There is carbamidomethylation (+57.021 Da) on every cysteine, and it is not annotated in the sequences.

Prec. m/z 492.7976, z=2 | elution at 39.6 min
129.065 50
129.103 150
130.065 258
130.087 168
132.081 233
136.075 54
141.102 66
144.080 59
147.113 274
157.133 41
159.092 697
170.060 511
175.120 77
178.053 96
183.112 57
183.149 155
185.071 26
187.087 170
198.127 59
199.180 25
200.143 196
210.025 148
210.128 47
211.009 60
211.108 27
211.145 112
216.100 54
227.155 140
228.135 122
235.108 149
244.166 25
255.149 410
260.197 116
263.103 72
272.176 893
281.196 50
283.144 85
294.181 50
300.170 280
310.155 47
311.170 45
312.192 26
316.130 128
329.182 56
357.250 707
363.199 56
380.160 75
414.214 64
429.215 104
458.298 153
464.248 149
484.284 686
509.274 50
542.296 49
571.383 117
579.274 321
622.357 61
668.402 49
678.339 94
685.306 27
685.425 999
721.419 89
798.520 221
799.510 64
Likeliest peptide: WINLTPLK, 0.99
Molecular formula: C48H77N11O11
Calculated mass: 983.5804 Da
Mass error: +0.2 ppm
Share of listed intensity explained: 55%
Bond coverage: 6 of 7
Source protein: Large ribosomal subunit protein eL14 (rpl14, Q54Z09)
Position in protein: 56-63
Species: Dictyostelium discoideum
Neutral mass: 983.581 Da
Order not fixed by the main ion series: W1-I2
Peak assignments: y6 (685.425) | a2 (272.176) | y3 (357.250) | imm. W (159.092) | precursor-NH3^2 (484.284) | b2 (300.170) | y1 (147.113) | y1-NH3 (130.087) | int(PL-CO) (183.149) | y4 (458.298) | y1-H2O (129.103) | int(IN) (228.135) | y5 (571.383) | y2 (260.197) | int(PL) (211.145) | b3 (414.214) | int(NLT) (329.182) | int(LTP-H2O) (294.181) | y6-NH3 (668.402) | int(NLT-H2O) (311.170) | int(LTP) (312.192)

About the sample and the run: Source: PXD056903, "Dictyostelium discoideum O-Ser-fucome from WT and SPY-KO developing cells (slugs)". Taxonomy: Dictyostelium discoideum. O-fucosylated proteins of Dictyostelium discoideum slugs were captured by immunoprecipitation with anti-O-Ser-fucose antibodies. Wild-type AX3 was compared with a spy knockout lacking the O-fucosyltransferase, using three biological replicates with three technical replicates each. Experimental condition: strain: AX3; genotype: wild type; treatment: immunoprecipitation with anti-O-Ser-fucose antibody; extract: anti-FOS immunoprecipitate. Proteins were digested with trypsin. The measurements used Q Exactive Plus as the mass spectrometer and HCD for fragmentation.